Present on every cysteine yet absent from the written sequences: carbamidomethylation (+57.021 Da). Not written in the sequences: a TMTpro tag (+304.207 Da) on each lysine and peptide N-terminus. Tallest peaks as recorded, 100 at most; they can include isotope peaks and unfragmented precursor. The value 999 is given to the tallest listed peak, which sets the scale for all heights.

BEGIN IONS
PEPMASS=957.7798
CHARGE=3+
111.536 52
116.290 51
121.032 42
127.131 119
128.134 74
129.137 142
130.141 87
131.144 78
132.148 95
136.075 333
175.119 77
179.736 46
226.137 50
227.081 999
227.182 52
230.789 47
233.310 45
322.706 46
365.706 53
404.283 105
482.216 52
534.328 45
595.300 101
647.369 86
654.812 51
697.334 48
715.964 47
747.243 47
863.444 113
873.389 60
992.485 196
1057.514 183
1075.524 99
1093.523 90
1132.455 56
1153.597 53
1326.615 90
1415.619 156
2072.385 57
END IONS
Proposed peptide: VENTDETYSIDNEALYDICFR (0.99)
Mods: only the fixed ones; Molecular formula: C118[13C]7H188N28[15N]2O45S; Calculated monoisotopic mass: 2870.3241 Da; Mass error: -2.3 ppm; Intensity explained: 55%; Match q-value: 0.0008; Cleavage: one end was not made by the enzyme; Order not fixed by the main ion series: E2-N3, T4-D5, Y8-I10, D11-E13, A14-L15, Y16-D17, C19-F20
Fragment assignments:
127.131: reporter ion
128.134: reporter ion
129.137: reporter ion
130.141: reporter ion
131.144: reporter ion
132.148: reporter ion
136.075: immonium Y
175.119: y1
404.283: b1
482.216: y3
595.300: y4
647.369: b3
863.444: b5
873.389: y6
992.485: b6
1057.514: y8
1075.524: b7-H2O
1093.523: b7
1326.615: b9-NH3
1415.619: y11

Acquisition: The sample comes from Rattus norvegicus. The sample: material: primary neurons. Protease: trypsin. Acquisition instrument: Orbitrap Exploris 480. Charge deconvolution was applied to those fragments whose charge was readable.